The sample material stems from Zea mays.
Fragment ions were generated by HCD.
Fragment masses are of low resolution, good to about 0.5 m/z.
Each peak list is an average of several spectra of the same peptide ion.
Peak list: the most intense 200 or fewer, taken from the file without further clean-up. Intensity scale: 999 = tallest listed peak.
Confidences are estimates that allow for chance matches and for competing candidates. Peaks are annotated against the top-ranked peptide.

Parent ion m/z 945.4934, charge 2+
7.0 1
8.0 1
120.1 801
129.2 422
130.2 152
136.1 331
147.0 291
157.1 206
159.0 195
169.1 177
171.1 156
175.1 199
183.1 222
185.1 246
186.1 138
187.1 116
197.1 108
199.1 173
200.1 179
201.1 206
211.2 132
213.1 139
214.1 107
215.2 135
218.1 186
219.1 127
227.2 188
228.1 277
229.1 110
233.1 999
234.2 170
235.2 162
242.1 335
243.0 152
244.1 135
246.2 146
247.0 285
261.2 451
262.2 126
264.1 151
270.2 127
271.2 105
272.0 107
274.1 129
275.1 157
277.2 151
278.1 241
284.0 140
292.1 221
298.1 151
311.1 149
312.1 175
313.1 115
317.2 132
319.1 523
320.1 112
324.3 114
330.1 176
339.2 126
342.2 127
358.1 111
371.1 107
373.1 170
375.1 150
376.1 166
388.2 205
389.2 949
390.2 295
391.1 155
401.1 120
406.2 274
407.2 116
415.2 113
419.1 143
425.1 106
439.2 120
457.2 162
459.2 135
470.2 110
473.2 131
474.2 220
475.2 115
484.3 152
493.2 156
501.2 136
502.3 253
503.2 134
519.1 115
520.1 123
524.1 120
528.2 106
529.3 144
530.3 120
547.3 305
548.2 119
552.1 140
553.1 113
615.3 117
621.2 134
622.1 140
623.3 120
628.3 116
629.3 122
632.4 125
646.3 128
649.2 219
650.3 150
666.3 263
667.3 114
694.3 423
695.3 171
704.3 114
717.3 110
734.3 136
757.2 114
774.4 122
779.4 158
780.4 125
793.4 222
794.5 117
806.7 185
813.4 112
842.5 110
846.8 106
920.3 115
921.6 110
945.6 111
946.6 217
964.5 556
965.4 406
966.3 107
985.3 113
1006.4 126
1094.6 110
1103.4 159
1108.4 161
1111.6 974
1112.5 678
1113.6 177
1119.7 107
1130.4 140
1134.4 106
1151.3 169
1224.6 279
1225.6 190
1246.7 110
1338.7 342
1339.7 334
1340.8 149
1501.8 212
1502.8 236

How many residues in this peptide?
The peptide has 16 residues.

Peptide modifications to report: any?
No modification to report.

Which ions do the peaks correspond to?
147.0 y1 +K, 218.1 y2 +A, 319.1 y3 +T, 547.3 y5 +EV, 694.3 y6 +F, 793.4 y7 +V, 964.5 y9 +GN, 1111.6 y10 +F, 1224.6 y11 +I, 1338.7 y12 +N, 1501.8 y13 +Y, 261.2 b2 +FI, 389.2 b3 +Q, 666.3 b5 +YN, 779.4 b6 +I, 129.2 y1-H2O, 200.1 y2-H2O, 201.1 y2-NH3, 371.1 b3-H2O, 649.2 b5-NH3, 233.1 a2, 136.1 imm Y, 390.2 b3 iso1, 548.2 y5 iso1, 667.3 b5 iso1, 695.3 y6 iso1, 794.5 y7 iso1, 965.4 y9 iso1, 1112.5 y10 iso1, 1225.6 y11 iso1, 1339.7 y12 iso1, 1502.8 y13 iso1

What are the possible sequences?
FIQYNIFGNVFEVTAK - very strong

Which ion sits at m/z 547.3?
m/z 547.3 is y5: the last 5 residues (EVTAK), charge 1+.

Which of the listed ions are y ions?
y1, y2, y3, y5, y6, y7, y9, y10, y11, y12 and y13.